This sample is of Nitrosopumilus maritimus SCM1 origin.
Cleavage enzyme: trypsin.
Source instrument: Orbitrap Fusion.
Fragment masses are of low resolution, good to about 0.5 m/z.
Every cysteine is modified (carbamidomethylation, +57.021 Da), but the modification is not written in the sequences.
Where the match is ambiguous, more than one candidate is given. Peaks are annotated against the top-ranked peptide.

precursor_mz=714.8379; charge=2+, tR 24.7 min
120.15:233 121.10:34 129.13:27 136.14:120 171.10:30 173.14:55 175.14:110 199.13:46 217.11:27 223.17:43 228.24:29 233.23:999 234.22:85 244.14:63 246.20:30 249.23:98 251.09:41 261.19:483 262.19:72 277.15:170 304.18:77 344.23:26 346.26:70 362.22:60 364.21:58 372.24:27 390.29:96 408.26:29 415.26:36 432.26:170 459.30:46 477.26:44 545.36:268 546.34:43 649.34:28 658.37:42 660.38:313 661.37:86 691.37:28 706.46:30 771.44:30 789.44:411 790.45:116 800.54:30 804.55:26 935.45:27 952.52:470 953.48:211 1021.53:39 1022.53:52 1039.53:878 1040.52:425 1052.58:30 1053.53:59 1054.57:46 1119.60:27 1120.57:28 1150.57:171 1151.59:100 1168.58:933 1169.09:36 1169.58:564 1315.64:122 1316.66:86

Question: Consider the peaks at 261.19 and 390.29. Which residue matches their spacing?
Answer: The spacing of 129.10 matches glutamate (E), whose residue mass is 129.04.

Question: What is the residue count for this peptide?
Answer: Residue count: 11.

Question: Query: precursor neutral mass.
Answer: 1427.661 Da [(m/z − 1.00728) × 2].

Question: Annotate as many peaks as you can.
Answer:
120.15	immonium F
136.14	immonium Y
175.14	y1
233.23	a2
244.14	b2-17
261.19	b2
304.18	y2
362.22	a3
372.24	b3-18
390.29	b3
415.26	y3-17
432.26	y3
459.30	b4-18
477.26	b4
545.36	y4
546.34	y4 iso1
658.37	y10(2+)
660.38	y5
661.37	y5 iso1
771.44	y6-18
789.44	y6
790.45	y6 iso1
935.45	y7-17
952.52	y7
953.48	y7 iso1
1021.53	y8-18
1022.53	y8-17
1039.53	y8
1040.52	y8 iso1
1150.57	y9-18
1151.59	y9-18 iso1
1168.58	y9
1315.64	y10
1316.66	y10 iso1

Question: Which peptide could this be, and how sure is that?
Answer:
1) LFESYEDLQER | 99%

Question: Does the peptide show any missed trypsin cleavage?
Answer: It has none.